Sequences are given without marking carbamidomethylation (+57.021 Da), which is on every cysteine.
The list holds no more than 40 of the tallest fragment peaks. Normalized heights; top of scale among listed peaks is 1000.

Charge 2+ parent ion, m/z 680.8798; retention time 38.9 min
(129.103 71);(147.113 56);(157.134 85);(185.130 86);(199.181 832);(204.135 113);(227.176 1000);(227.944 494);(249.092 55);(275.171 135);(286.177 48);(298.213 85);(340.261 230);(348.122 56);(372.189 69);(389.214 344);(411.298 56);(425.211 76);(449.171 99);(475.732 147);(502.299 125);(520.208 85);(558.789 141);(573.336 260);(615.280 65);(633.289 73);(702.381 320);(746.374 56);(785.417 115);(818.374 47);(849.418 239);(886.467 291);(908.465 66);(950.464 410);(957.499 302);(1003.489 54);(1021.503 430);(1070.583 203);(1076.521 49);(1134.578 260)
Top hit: LLLATM[Oxidation]EAINAGK
Posterior probability: 0.99
Close rivals: none
Modified residues: oxidation on M6
Theoretical neutral mass: 1359.7432 Da
Precursor mass error: +1.4 ppm
Matched intensity: 88%
Cleavages seen: 11 of 12
Peaks accounted for:
227.18: b2
199.18: a2
1021.50: y10
950.46: y9
389.21: y4
702.38: y7
957.50: y10-64
886.47: y9-64
573.34: y6
1134.58: y11
849.42: y8
340.26: b3
1070.58: y11-64
475.73: y9^2+
558.79: y11-18^2+
275.17: y3
502.30: y5
785.42: y8-64
204.14: y2
449.17: internal ATM[Oxidation]E
185.13: internal LA
157.13: internal LA-28
298.21: internal LLA
425.21: y8^2+
129.10: y1-18
372.19: y4-17
348.12: internal M[Oxidation]EA
147.11: y1
411.30: b4
249.09: internal TM[Oxidation]
1003.49: y10-18
286.18: internal LAT

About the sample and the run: Species listed for the study: Mus musculus and Heterocephalus glaber. Conditions of this sample: extract: in-gel tryptic digest. Enzyme used for proteolysis: trypsin. Mass spectrometer: Orbitrap Exploris 480. Fragmentation method: HCD.